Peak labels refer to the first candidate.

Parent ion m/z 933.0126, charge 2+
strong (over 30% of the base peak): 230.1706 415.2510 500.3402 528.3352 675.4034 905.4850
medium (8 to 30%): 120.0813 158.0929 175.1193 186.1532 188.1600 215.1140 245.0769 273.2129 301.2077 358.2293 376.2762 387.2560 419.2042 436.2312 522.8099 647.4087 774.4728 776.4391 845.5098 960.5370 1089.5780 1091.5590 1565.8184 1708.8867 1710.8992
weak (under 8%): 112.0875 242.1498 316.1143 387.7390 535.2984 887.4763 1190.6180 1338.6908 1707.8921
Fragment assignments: 175.1193 y1, 436.2312 y4, 535.2984 y5, 776.4391 y7, 905.4850 y8, 1091.5590 y10, 1190.6180 y11, 301.2077 b1, 358.2293 b2, 415.2510 b3, 528.3352 b4, 675.4034 b5, 774.4728 b6, 845.5098 b7, 960.5370 b8, 1089.5780 b9, 158.0929 y1-NH3, 215.1140 y2-NH3, 419.2042 y4-NH3, 887.4763 y8-H2O, 273.2129 a1, 387.2560 a3, 500.3402 a4, 647.4087 a5, 242.1498 internal IQ, 245.0769 internal DE, 316.1143 internal ADE, 112.0875 imm(R-NH3), 120.0813 imm(F), 230.1706 cleaved tag
Proposed peptide: (+229.16)-AGGLFVADEIQVGFGR (99%)
Theoretical neutral mass: 1864.0046 Da; Precursor mass error: +3.2 ppm; Bond coverage: 12 of 15; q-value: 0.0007; Source protein: 5-phosphohydroxy-L-lysine phospho-lyase (Phykpl, Q8R1K4); Protein's organism: Mus musculus; Order not fixed by the main ion series: I10-Q11, G13-G15

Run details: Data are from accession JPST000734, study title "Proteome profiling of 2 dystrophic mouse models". Sample origin: Mus musculus. Sample details: strain: C57BL/6 background; material: tibialis anterior muscle; health: mixed: healthy and Duchenne muscular dystrophy models; time: 16 weeks of age; multiplexed genotypes: wild type, mdx, mdx52 (3 mice each); fraction: IEF fraction 41. The proteins were cleaved with trypsin. Fragmentation: HCD; instrument: Q Exactive.